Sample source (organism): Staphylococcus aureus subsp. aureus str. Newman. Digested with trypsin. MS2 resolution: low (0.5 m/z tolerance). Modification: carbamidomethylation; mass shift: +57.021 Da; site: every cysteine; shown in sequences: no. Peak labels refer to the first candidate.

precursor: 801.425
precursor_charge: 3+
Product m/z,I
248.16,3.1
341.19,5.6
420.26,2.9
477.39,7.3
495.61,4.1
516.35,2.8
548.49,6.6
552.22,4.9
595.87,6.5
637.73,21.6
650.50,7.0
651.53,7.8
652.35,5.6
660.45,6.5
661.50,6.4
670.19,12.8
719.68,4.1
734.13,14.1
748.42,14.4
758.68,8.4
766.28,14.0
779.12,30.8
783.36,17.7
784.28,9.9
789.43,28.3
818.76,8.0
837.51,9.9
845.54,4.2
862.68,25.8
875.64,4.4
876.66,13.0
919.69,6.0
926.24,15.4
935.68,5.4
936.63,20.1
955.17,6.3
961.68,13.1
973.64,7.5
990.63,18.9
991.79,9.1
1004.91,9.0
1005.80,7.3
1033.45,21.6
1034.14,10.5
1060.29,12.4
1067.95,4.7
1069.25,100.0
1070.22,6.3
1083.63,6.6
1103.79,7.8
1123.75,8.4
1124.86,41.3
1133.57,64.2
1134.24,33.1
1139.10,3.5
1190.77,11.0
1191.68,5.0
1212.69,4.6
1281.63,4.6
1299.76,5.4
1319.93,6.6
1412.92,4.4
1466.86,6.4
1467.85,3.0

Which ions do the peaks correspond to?
y3 = 341.19; y4 = 477.39; y5 = 548.49; y9 = 990.63; y10 = 1103.79; y11 = 1190.77; y11^2 = 595.87; y12 = 1319.93; y12^2 = 660.45; y13 = 1466.86; y13^2 = 734.13; y14^2 = 783.36; y16^2 = 876.66; y17^2 = 926.24; y18^2 = 961.68; y19^2 = 1004.91; y20^2 = 1033.45; y21^2 = 1069.25; y22^2 = 1133.57; b6 = 552.22; b7 = 651.53; b8 = 766.28; b9 = 837.51; b10 = 936.63; b11 = 1083.63; b12 = 1212.69; b13 = 1299.76; b13^2 = 650.50; b14 = 1412.92; b22^2 = 1124.86; y8-17 = 845.54; y9-17 = 973.64; b2-18 = 248.16; b13-18 = 1281.63; y7 or b8-18 = 748.42; y8 or b17-18^2 = 862.68; b21^2 or y21-18^2 = 1060.29; y9 isotope = 991.79; y11 isotope = 1191.68; y13 isotope = 1467.85

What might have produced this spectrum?
K(+8.01)EAGSAVDAVFESIQNSLAK(+8.01)GEK(+8.01)
P(correct): 0.99
Lower-ranked matches: -

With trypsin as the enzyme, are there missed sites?
Missed sites: 0.

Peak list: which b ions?
b6, b7, b8, b9, b10, b11, b12, b13, b14 and b22.

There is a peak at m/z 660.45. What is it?
The signal at m/z 660.45 corresponds to y12^2, namely the last 12 residues (ESIQNSLAKGEK), charge 2+.